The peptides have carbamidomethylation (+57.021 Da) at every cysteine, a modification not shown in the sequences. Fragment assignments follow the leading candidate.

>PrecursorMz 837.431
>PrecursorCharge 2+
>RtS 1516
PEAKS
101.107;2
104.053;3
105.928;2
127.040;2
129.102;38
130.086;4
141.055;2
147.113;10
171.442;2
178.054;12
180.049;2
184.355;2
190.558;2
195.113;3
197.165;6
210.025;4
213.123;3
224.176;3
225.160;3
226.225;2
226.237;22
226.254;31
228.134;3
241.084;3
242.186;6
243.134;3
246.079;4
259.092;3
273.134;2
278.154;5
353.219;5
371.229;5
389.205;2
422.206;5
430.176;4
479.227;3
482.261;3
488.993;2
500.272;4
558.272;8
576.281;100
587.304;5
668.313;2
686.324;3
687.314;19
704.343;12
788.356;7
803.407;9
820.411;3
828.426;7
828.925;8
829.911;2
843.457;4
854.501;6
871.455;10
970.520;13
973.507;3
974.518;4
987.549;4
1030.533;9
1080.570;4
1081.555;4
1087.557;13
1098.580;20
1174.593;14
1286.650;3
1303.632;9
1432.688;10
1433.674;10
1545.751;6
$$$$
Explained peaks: 147.113 = y1, 278.154 = y2, 422.206 = y4, 479.227 = y5, 576.281 = y6, 704.343 = y7, 803.407 = y8, 973.507 = y10, 1030.533 = y11, 1087.557 = y12, 1174.593 = y13, 1303.632 = y14, 1545.751 = y16, 242.186 = b2, 371.229 = b3, 500.272 = b4, 587.304 = b5, 871.455 = b9, 970.520 = b10, 1098.580 = b11, 129.102 = y1-H2O, 130.086 = y1-NH3, 558.272 = y6-H2O, 686.324 = y7-H2O, 687.314 = y7-NH3, 224.176 = b2-H2O, 225.160 = b2-NH3, 353.219 = b3-H2O, 482.261 = b4-H2O, 1080.570 = b11-H2O, 1081.555 = b11-NH3, 101.107 = a1, 843.457 = a9, 828.426 = precursor-H2O++, 828.925 = precursor-NH3++, 228.134 = internal VQ, 241.084 = internal EE-H2O, 243.134 = internal LE, 259.092 = internal EE, 430.176 = internal PGGSM, 104.053 = imm(M)
Sequence: KLEESGGGLVQPGGSMK (confidence 0.99)
Modified residues: none
Theoretical neutral mass: 1672.8454 Da
Intensity explained: 71%
Bond coverage: 14 of 16
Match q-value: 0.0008
Order not fixed by the main ion series: G8-L9, G14-S15

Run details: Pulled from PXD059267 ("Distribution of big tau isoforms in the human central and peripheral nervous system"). Sample organism: Homo sapiens. The sample: material: spinal cord. Digestion: trypsin. Measured on Orbitrap Exploris 480 (HCD).